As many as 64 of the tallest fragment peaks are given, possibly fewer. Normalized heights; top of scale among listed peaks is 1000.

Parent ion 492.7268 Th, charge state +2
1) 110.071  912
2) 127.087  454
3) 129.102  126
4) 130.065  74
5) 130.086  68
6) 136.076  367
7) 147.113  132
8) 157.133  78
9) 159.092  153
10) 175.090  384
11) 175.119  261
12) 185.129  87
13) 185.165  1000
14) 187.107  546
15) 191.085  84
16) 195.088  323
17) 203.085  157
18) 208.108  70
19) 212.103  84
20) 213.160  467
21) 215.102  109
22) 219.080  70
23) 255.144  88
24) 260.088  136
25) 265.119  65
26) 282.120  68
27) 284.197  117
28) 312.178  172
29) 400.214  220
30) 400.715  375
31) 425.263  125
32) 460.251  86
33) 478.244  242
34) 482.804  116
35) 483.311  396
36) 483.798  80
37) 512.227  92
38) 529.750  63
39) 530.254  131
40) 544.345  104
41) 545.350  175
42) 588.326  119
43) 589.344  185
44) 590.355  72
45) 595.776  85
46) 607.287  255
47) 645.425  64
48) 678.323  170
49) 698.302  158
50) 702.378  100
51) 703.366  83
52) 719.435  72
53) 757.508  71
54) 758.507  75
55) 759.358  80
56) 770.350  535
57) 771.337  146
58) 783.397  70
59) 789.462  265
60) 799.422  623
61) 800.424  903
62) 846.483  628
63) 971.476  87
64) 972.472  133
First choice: DVYESLCR
Est. probability: 70%
Other candidates: none in contention
Peak identities: imm Y (136.076), y1 (175.119), a2 (187.107), b2 (215.102), y4 (478.244), y5 (607.287), y6 (770.350)

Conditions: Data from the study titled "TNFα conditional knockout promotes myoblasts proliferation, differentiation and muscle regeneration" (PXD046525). The sample originates from Mus musculus. Nuclear/cytoplasmic protein kit extraction, sonication, acetone precipitation, trypsin digestion, DTT/IAA; nanoLC (EASY-nLC 1200, 25 cm C18, 90 min gradient) on Orbitrap Exploris 480 with FAIMS (-45/-65 V), DDA top-25 HCD. Experimental condition: material: primary myoblasts; genotype: floxed control (Tnf flox); time: 2 days differentiation; extract: cytoplasmic protein fraction. The enzyme used for digestion was trypsin. Acquired on Orbitrap Exploris 480 with HCD.